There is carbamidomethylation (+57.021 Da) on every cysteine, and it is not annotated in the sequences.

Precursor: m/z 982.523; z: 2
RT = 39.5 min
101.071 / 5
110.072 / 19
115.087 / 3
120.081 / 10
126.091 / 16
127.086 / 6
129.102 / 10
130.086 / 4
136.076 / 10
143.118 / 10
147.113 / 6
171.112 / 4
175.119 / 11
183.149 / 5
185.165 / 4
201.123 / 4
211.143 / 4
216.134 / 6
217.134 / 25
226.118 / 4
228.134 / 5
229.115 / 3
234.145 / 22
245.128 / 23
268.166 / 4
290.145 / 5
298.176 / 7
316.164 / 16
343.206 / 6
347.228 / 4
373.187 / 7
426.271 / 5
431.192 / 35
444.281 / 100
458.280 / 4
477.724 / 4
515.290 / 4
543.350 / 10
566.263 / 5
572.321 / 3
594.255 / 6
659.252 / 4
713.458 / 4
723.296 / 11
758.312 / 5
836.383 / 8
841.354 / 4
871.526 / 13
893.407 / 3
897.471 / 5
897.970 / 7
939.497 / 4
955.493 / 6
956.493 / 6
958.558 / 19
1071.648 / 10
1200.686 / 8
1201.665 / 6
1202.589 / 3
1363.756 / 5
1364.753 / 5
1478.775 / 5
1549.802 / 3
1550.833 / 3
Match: GIPFADYELSGTK[+42.0106]VPLSK
Certainty: 99%
Mods: acetylation on K13
Molecular formula: C91H142N20O28
Monoisotopic mass: 1963.0302 Da
Intensity explained: 75%
Protein: Fumarylacetoacetate hydrolase family protein (SCO5546, O86527)
Protein's organism: Streptomyces coelicolor
Measured neutral mass: 1963.031 Da
Order taken from the database: G1-I2, G11-T12
Peaks accounted for: {"120.081": "imm F", "126.091": "imm K(ac)-NH3", "129.102": "y1-H2O", "130.086": "y1-NH3", "136.076": "imm Y", "143.118": "a2", "147.113": "y1", "171.112": "b2", "183.149": "int. IP-CO", "201.123": "int. LS", "211.143": "int. IP", "216.134": "y2-H2O", "217.134": "int. PF-CO", "234.145": "y2", "245.128": "int. PF", "268.166": "b3", "298.176": "int. PLS", "316.164": "int. PFA", "347.228": "y3", "426.271": "y4-H2O", "431.192": "int. PFAD", "444.281": "y4", "543.350": "y5", "594.255": "int. PFADY", "713.458": "y6", "723.296": "int. PFADYE", "871.526": "y8", "893.407": "b8", "897.471": "y16^2", "897.970": "y16^2+i", "958.558": "y9", "1071.648": "y10", "1200.686": "y11", "1363.756": "y12", "1364.753": "y12+i", "1478.775": "y13", "1549.802": "y14"}

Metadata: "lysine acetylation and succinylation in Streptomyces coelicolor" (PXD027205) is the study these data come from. The sample under study is from Streptomyces coelicolor. Experimental condition: strain: M145; material: mycelium cells; medium: TSB with 50 mM glucose; time: log phase, 2 days. Enzyme used for proteolysis: trypsin. Fragmentation by HCD; spectra measured on Q Exactive HF-X.